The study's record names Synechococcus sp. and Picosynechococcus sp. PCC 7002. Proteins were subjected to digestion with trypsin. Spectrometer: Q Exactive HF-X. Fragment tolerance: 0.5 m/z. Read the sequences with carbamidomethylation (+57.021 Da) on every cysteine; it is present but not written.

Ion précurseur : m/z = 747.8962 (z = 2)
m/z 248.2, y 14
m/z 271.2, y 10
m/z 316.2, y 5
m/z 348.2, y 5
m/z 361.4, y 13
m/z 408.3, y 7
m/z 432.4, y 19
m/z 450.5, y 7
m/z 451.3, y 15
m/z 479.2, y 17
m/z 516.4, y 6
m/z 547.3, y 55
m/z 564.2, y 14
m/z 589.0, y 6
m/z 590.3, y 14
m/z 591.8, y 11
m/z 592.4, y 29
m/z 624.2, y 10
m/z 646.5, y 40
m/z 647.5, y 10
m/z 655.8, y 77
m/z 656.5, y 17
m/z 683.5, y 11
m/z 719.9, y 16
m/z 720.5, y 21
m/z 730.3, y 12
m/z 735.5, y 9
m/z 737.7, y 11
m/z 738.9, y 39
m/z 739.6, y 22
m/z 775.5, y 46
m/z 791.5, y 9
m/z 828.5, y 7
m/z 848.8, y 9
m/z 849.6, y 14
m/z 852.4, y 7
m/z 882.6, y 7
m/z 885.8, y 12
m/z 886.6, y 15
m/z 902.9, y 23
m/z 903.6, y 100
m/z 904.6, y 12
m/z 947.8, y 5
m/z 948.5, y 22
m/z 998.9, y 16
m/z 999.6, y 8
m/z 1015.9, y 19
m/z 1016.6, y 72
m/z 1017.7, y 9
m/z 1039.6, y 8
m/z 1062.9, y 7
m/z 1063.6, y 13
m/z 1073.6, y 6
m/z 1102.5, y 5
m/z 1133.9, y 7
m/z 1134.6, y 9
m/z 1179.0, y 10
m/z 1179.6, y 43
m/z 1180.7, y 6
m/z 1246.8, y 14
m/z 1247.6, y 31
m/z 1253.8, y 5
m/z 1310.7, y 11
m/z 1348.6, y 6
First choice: LAMYLQEVDAITK - high
Mods: none; Calculated mass: 1493.7800 Da; Explained intensity: 70%; Cleavages seen: 11 of 12; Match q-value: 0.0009; Protein: Glycine--tRNA ligase alpha subunit (glyQ, B1XNV4); Precursor neutral mass: 1493.778 Da
Peak identities: y2 = 248.2, b3 = 316.2, y3 = 361.4, y4 = 432.4, a4 = 451.3, b4 = 479.2, y5 = 547.3, a5 = 564.2, y10++ = 590.3, b5 = 592.4, y6 = 646.5, y6 13C = 647.5, y11++ = 655.8, b6 = 720.5, precursor-H2O++ = 738.9, y7 = 775.5, b7 = 849.6, y8-NH3 = 886.6, y8 = 903.6, y8 13C = 904.6, b8 = 948.5, y9 = 1016.6, y9 13C = 1017.7, b9 = 1063.6, b10 = 1134.6, y10 = 1179.6, y10 13C = 1180.7, b11 = 1247.6, y11 = 1310.7, b12 = 1348.6